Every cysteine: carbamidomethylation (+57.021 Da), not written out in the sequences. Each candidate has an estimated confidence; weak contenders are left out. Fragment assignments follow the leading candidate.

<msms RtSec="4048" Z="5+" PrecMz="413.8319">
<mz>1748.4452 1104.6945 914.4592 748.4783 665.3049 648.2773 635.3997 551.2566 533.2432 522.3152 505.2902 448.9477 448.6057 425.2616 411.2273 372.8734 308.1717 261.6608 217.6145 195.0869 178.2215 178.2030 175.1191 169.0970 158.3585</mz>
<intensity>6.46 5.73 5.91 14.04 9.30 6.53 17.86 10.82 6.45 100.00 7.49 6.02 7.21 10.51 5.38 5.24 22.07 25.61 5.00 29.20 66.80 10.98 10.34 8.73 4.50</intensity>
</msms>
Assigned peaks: [(175.1191, "y1"), (425.2616, "y3"), (522.3152, "y4"), (261.6608, "y4^2"), (635.3997, "y5"), (748.4783, "y6"), (195.0869, "b2"), (308.1717, "b3"), (551.2566, "b5"), (665.3049, "b6"), (505.2902, "y4-NH3"), (533.2432, "b5-H2O"), (648.2773, "b6-NH3"), (169.0970, "internal PA")]
Potential peptides: {"GHLENNPALEK(gg)LLPHIR": "high"}
Explained intensity: 68%; Backbone bonds with an ion: 9 of 16; Precursor neutral mass: 2064.123 Da

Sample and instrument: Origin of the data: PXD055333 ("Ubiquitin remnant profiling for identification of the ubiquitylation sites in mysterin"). Organism: Homo sapiens. Peptides were generated by digestion with trypsin. Peptides were fragmented with HCD and the spectra were recorded on Orbitrap Fusion Lumos.